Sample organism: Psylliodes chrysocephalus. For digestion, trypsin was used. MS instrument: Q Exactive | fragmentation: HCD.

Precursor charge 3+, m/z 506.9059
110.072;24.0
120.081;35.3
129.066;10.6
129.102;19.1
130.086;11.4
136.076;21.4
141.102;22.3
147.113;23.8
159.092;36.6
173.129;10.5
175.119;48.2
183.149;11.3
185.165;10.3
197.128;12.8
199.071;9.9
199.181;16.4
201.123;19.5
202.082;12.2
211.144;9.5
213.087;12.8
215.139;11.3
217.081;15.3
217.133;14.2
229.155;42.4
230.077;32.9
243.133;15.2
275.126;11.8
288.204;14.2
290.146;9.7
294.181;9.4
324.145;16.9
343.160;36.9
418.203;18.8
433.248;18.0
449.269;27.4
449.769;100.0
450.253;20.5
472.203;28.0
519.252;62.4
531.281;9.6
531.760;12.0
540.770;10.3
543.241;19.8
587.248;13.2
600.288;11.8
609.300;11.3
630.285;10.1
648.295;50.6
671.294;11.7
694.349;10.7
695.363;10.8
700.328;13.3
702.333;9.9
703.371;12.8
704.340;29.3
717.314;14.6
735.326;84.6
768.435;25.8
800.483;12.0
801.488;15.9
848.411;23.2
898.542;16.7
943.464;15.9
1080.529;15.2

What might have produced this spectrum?
NDLEAQLSETQDR - secure

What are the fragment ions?
735.326 -> y6 | 519.252 -> y4 | 648.295 -> y5 | 175.119 -> y1 | 343.160 -> b3 | 230.077 -> b2 | 472.203 -> b4 | 848.411 -> y7 | 543.241 -> b5 | 418.203 -> y3 | 717.314 -> y6-H2O | 202.082 -> a2 | 671.294 -> b6 | 630.285 -> y5-H2O | 290.146 -> y2

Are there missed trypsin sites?
No.

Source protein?
Myosin heavy chain, muscle (PSYICH_LOCUS1747, A0A9P0CBR1), residues 910 to 922.